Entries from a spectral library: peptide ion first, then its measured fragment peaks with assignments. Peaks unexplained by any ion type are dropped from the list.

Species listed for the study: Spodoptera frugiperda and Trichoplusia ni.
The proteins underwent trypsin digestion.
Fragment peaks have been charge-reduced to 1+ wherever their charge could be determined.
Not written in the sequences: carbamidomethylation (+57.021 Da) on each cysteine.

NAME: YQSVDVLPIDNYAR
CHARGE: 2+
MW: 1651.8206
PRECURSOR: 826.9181
n,Ion m/z,Relative [%],assignment
1,136.076,100,imm. Y
2,158.092,3,y1-NH3+
3,159.113,5,internal SV-CO
4,169.097,3,internal SV-H2O
5,175.119,26,y1+
6,183.149,8,internal LP-CO
7,187.108,9,internal SV
8,198.087,4,internal QS-H2O
9,202.084,3,internal DN-CO
10,211.144,6,internal LP
11,215.103,7,internal VD
12,216.098,5,internal QS
13,230.078,3,internal DN
14,246.157,3,y2+
15,275.103,16,b2-NH3+
16,292.129,46,b2+
17,302.135,11,internal SVD
18,314.171,22,internal VDV
19,326.172,4,internal PID
20,328.186,4,internal DVL
21,361.150,24,b3-H2O+
22,379.161,11,b3+
23,401.205,4,internal SVDV
24,427.256,4,internal VDVL
25,440.217,5,internal PIDN
26,506.232,3,y4-NH3+
27,523.263,46,y4+
28,575.242,4,b5-H2O+
29,603.279,4,internal PIDNY
30,638.287,5,y5+
31,831.402,8,y7-NH3+
32,848.426,91,y7+
33,961.511,36,y8+
34,1060.578,28,y9+
35,1175.606,33,y10+
36,1274.677,9,y11+
37,1361.708,42,y12+
Probability: 0.99

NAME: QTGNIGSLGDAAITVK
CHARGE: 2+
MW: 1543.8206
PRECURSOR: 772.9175
n,Ion m/z,Relative [%],assignment
1,129.102,59,y1-H2O+
2,130.087,38,y1-NH3+
3,147.113,78,y1+
4,202.119,15,a2+
5,212.103,21,b2-H2O+
6,213.087,24,b2-NH3+
7,230.114,31,b2+
8,246.182,33,y2+
9,270.109,32,b3-NH3+
10,273.120,19,internal TGN
11,347.229,63,y3+
12,383.166,23,b4-H2O+
13,384.152,100,b4-NH3+
14,401.178,25,b4+
15,460.314,27,y4+
16,496.251,14,b5-H2O+
17,497.238,62,b5-NH3+
18,531.352,14,y5+
19,554.257,22,b6-NH3+
20,564.315,52,y12-NH3++
21,602.390,28,y6+
22,887.520,17,y9+
23,925.440,13,b10-H2O+
24,974.557,19,y10+
25,1031.574,82,y11+
26,1067.510,20,b12-H2O+
Probability: 0.99

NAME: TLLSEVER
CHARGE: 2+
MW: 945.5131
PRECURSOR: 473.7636
n,Ion m/z,Relative [%],assignment
1,112.087,1,imm. R-NH3
2,158.092,2,y1-NH3+
3,173.129,2,internal LS-CO
4,175.119,17,y1+
5,187.144,100,a2+
6,197.128,1,b2-H2O+
7,201.123,3,internal LS
8,215.139,26,b2+
9,217.081,3,internal SE
10,229.118,2,internal EV
11,287.135,3,y2-NH3+
12,304.161,2,y2+
13,312.155,3,internal LSE-H2O
14,316.150,1,internal SEV
15,330.166,2,internal LSE
16,386.204,2,y3-NH3+
17,403.230,8,y3+
18,514.262,1,y4-H2O+
19,532.273,6,y4+
20,602.280,1,y5-NH3+
21,619.304,39,y5+
22,714.373,6,y6-H2O+
23,732.388,62,y6+
24,845.475,2,y7+
Probability: 0.99

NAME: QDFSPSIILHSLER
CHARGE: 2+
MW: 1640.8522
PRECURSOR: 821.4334
n,Ion m/z,Relative [%],assignment
1,110.072,21,imm. H
2,120.081,83,imm. F
3,157.097,6,internal SP-CO
4,167.081,4,internal SP-H2O
5,173.129,5,internal SI-CO
6,175.119,27,y1+
7,185.092,11,internal SP
8,199.181,3,internal II-CO
9,201.123,6,internal SI
10,207.113,7,internal FS-CO
11,215.139,6,internal LE-CO
12,216.098,7,a2+
13,226.082,16,b2-H2O+
14,227.066,9,b2-NH3+
15,227.175,3,internal II
16,235.107,7,internal FS
17,243.133,4,internal LE
18,244.093,26,b2+
19,280.166,6,internal PSI-H2O
20,298.176,7,internal PSI
21,304.162,3,y2+
22,373.150,6,b3-H2O+
23,391.161,16,b3+
24,411.258,4,internal PSII
25,417.246,5,y3+
26,460.182,7,b4-H2O+
27,461.167,9,b4-NH3+
28,478.194,4,b4+
29,504.279,16,y4+
30,624.314,4,y5-NH3+
31,641.337,25,y5+
32,754.420,31,y6+
33,867.505,32,y7+
34,980.594,8,y8+
35,1067.623,13,y9+
36,1164.674,100,y10+
37,1251.708,26,y11+
38,1398.773,13,y12+
Probability: 0.99

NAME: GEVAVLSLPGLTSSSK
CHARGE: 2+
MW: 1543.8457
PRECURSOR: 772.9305
n,Ion m/z,Relative [%],assignment
1,129.102,23,y1-H2O+
2,130.086,8,y1-NH3+
3,147.113,13,y1+
4,159.076,6,a2+
5,187.071,25,b2+
6,258.145,8,a3+
7,268.165,8,internal LPG
8,270.181,8,internal VAV
9,284.196,15,internal AVL
10,286.139,53,b3+
11,300.154,6,internal EVA
12,329.182,9,a4+
13,357.176,41,b4+
14,369.213,6,internal PGLT
15,408.209,14,y4+
16,428.250,6,a5+
17,438.235,5,b5-H2O+
18,456.245,13,b5+
19,509.257,14,y5+
20,622.341,4,y6+
21,638.352,6,b7-H2O+
22,679.365,5,y7+
23,758.404,12,y8-H2O+
24,776.413,100,y8+
25,889.505,15,y9+
26,976.528,31,y10+
27,1071.597,3,y11-H2O+
28,1089.615,27,y11+
29,1188.686,8,y12+
Probability: 0.99

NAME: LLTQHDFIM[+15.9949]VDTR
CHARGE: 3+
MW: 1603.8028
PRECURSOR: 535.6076
n,Ion m/z,Relative [%],assignment
1,110.072,24,imm. H
2,120.081,8,imm. F
3,158.092,2,y1-NH3+
4,175.119,8,y1+
5,187.144,1,internal LT-CO
6,197.128,2,internal LT-H2O
7,199.180,43,a2+
8,212.103,2,internal TQ-H2O
9,215.139,1,internal LT
10,227.175,9,b2+
11,230.113,5,internal TQ
12,235.108,2,internal DF-CO
13,253.093,14,internal HD
14,259.141,6,y2-NH3+
15,263.102,2,internal DF
16,276.167,100,y2+
17,349.163,3,internal TQH-H2O
18,367.172,6,internal TQH
19,374.167,2,y3-NH3+
20,381.152,1,internal QHD
21,391.194,8,y3+
22,400.162,5,internal HDF
23,482.199,9,internal TQHD
24,490.262,11,y4+
25,513.246,3,internal HDFI
26,573.299,24,y5-CH4SO+
27,575.269,8,y9++
28,637.297,12,y5+
29,686.383,9,y6-CH4SO+
30,689.829,1,y11++
31,690.355,2,b6-H2O+
32,708.367,5,b6+
33,750.380,4,y6+
34,827.442,7,a7+
35,833.450,14,y7-CH4SO+
36,837.426,5,b7-H2O+
37,855.436,9,b7+
38,897.450,6,y7+
39,940.522,1,a8+
40,948.478,17,y8-CH4SO+
41,968.523,1,b8+
42,1012.475,8,y8+
43,1085.537,22,y9-CH4SO+
44,1131.523,1,y9-H2O+
45,1149.533,5,y9+
46,1314.642,3,y11-CH4SO+
Probability: 0.99